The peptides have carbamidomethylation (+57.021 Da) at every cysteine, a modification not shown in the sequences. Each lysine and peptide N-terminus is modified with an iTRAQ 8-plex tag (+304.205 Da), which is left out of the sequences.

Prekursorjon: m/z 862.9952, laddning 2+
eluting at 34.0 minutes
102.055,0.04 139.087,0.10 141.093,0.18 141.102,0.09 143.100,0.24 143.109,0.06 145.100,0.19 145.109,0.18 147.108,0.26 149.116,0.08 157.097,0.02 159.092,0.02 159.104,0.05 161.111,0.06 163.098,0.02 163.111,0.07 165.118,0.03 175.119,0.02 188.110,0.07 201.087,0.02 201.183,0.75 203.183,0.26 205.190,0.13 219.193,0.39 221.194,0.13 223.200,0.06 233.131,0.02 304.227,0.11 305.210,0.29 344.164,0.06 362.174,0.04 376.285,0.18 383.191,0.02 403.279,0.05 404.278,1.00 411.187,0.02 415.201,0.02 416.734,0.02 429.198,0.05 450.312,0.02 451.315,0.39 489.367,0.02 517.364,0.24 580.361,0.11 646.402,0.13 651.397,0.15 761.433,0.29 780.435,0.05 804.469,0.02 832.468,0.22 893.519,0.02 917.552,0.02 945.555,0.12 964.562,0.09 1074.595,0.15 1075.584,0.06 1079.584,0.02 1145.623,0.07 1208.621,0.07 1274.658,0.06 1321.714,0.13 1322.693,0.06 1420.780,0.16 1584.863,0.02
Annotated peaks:
102.055 → imm. E
201.087 → internal-EA
305.210 → whole tag
376.285 → a1
404.278 → b1
429.198 → internal-IEDA
451.315 → y1
489.367 → a2
517.364 → b2
580.361 → y2
646.402 → b3
651.397 → y3
761.433 → b4
780.435 → y4
804.469 → a5
832.468 → b5
893.519 → y5
917.552 → a6
945.555 → b6
964.562 → y6
1074.595 → b7
1079.584 → y7
1145.623 → b8
1208.621 → y8
1274.658 → b9
1321.714 → y9
Call: VIEDALEAEK
Estimated confidence: 99%
Formula: C62[13C]14H129N17[15N]2O25
Matched intensity: 49%
Bond coverage: 9 of 9
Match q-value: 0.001
Protein's organism: Microcystis aeruginosa
Precursor neutral mass: 1723.976 Da

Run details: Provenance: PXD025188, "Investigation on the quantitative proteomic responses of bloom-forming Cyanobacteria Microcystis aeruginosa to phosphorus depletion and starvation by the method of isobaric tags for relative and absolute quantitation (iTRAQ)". Taxonomy: Microcystis aeruginosa. Sample conditions: strain: FACHB-905; material: cells; medium: BG-11 with varied phosphorus; time: 7 days; mixed conditions: phosphorus 5.4 mg/L (2 replicates), 0.054 mg/L (3 replicates), 0 mg/L (3 replicates); fraction: SCX fraction 6. Peptides were generated by digestion with trypsin. Spectra were acquired by HCD fragmentation; the instrument was Q Exactive HF.